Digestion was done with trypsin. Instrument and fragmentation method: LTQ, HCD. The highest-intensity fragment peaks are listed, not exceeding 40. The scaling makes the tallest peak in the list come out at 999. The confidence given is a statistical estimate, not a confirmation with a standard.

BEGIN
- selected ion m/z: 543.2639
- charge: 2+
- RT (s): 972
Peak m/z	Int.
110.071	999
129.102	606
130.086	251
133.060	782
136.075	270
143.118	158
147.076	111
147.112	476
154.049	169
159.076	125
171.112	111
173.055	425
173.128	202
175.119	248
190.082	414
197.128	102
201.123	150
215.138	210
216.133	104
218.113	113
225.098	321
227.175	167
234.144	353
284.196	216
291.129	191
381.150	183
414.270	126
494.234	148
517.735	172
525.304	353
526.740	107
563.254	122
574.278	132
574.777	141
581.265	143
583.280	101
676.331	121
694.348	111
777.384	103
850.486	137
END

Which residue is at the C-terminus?
It is asparagine (N).

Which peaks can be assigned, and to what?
{"133.060": "y1 +N", "190.082": "y2 +G", "291.129": "y3 +T", "381.150": "b4", "494.234": "b5 +L", "581.265": "b6 +S", "694.348": "b7 +L", "173.055": "y2-NH3", "574.278": "y6-H2O", "563.254": "b6-H2O", "777.384": "b8-H2O", "159.076": "internal-TG", "173.128": "internal-LS-CO", "197.128": "internal-LT-H2O", "201.123": "internal-LS", "215.138": "internal-LT", "110.071": "immonium H"}

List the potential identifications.
GGHELSLTTGN (99%)

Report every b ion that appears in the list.
b4, b5, b6 and b7.

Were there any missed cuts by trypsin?
None were missed.

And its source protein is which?
Superoxide dismutase [Cu-Zn] 2, chloroplastic (CSD2, O78310), residues 191 to 201; the same sequence is also encoded elsewhere (other genes: 1).